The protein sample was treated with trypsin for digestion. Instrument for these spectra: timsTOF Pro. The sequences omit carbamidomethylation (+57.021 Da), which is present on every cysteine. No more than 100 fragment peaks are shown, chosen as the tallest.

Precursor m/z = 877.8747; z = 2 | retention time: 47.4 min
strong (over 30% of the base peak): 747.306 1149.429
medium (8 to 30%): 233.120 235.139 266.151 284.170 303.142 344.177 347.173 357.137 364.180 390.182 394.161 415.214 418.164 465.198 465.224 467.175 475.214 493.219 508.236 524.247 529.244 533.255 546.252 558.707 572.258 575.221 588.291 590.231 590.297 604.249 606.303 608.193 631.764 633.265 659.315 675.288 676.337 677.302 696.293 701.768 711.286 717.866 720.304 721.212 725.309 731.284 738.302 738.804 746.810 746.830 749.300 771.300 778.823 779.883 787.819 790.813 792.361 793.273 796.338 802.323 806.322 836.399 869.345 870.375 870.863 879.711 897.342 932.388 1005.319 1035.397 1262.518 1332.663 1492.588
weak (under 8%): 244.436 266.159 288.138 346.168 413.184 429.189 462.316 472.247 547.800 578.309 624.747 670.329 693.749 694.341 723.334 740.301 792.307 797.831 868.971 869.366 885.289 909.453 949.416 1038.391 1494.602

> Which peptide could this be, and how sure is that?
YVTELNNDMEMMHK, 0.99

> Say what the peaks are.
284.17 is y2, 415.21 is y3, 546.25 is y4, 675.29 is y5, 806.32 is y6, 1035.40 is y8, 1149.43 is y9, 575.22 is y9^2+, 1262.52 is y10, 631.76 is y10^2+, 696.29 is y11^2+, 1492.59 is y12, 746.81 is y12^2+, 796.34 is y13^2+, 364.18 is b3, 493.22 is b4, 606.30 is b5, 949.42 is b8, 266.16 is y2-18, 738.30 is y12-17^2+, 787.82 is y13-17^2+, 346.17 is b3-18, 475.21 is b4-18, 588.29 is b5-18, 932.39 is b8-17, 235.14 is a2, 578.31 is a5, 869.37 is precursor-17^2+, 344.18 is internal TEL, 738.80 is y12-17^2+ isotope

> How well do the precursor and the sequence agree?
The computed m/z is 877.8810; the error is therefore -7.1 ppm.

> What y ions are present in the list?
y2, y3, y4, y5, y6, y8, y9, y10, y11, y12 and y13.

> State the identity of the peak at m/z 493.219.
For m/z 493.219, the assignment is b4: the first 4 residues (YVTE), charge 1+.